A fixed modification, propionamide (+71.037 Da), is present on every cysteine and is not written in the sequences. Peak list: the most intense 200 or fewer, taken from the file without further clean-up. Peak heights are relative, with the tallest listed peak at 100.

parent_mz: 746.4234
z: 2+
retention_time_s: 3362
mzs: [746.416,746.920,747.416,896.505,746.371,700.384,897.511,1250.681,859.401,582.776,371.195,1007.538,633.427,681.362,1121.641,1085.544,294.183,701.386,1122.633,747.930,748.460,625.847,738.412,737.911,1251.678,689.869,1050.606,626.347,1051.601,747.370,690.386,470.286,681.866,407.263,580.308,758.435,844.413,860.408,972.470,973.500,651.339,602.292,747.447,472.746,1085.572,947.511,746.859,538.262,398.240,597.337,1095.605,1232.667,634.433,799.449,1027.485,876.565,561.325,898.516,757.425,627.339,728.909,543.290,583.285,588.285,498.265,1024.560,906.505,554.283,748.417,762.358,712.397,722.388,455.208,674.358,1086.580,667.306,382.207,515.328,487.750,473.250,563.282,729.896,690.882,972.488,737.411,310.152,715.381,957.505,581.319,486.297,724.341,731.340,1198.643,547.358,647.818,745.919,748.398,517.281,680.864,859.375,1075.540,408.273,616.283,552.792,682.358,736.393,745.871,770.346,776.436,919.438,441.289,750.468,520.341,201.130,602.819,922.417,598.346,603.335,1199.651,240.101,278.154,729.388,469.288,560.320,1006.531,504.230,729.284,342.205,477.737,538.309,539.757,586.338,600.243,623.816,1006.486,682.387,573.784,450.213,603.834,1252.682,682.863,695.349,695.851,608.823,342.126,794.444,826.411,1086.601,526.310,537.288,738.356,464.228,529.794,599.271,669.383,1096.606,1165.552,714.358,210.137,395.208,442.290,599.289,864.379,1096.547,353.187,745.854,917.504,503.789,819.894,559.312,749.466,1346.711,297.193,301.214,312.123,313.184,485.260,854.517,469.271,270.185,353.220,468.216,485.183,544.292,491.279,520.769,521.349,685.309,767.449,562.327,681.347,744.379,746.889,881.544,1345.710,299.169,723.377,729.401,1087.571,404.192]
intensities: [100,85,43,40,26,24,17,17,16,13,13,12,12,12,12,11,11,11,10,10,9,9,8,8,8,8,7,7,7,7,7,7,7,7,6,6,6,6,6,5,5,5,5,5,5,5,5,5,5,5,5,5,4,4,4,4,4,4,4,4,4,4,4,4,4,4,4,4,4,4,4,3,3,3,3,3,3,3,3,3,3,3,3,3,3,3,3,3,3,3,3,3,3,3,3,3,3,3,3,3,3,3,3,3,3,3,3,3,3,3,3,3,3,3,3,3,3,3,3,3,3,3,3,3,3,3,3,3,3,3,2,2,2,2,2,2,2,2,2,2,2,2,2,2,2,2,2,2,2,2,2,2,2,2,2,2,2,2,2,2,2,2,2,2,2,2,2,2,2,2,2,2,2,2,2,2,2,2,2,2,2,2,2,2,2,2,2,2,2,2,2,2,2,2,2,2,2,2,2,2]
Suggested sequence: LQEACKDILLFK [very strong]
PTMs: only the fixed ones
Molecular formula: C68H114N16O19S
Intensity explained: 44%
Backbone bonds with an ion: 11 of 11
Order taken from the database: none
Fragment ions:
parent^2: 746.42
parent^2 M+1: 746.92
parent^2 M+2: 747.42
y10: 1250.68
b7: 859.40
b3: 371.20
y5: 633.43
y11-17^2: 681.36
y9: 1121.64
y2: 294.18
y6: 748.46
y10^2: 625.85
parent-17^2 M+1: 738.41
parent-17^2: 737.91
y10 M+1: 1251.68
y11^2: 689.87
y8: 1050.61
y10^2 M+1: 626.35
y8 M+1: 1051.60
y11-17^2 M+1: 681.87
y3: 407.26
b7 M+1: 860.41
b9: 1085.57
y10-18: 1232.67
y5 M+1: 634.43
y7: 876.57
y9^2: 561.33
b9^2: 543.29
a5: 588.29
b9 M+1: 1086.58
b8: 972.49
parent-18^2: 737.41
b10: 1198.64
y8-17^2: 517.28
y11-18^2: 680.86
b5: 616.28
y4: 520.34
b10 M+1: 1199.65
internal DIL: 342.21
b8-18^2: 477.74
y10 M+2: 1252.68
b3-18: 353.19
y6 M+1: 749.47
b11 M+1: 1346.71
b6: 744.38
b11: 1345.71
Probable co-eluting peptide: VGLQAQPVPDEIVK [z=2] - b4 398.24, b6 597.34, y5 603.34, y8 896.51, y10 1095.61

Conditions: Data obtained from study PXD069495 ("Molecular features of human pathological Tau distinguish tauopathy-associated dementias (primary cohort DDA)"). Sample origin: Homo sapiens. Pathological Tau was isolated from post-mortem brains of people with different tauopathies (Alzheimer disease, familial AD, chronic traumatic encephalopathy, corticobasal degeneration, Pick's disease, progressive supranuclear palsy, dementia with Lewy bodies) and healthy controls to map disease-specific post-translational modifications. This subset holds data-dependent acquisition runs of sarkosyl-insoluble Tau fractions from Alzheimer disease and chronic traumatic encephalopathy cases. Experimental condition: material: cerebral cortex; clinical group: chronic traumatic encephalopathy; extract: sarkosyl-insoluble fraction. The peptides come from proteins digested with trypsin. MS instrument: timsTOF Pro.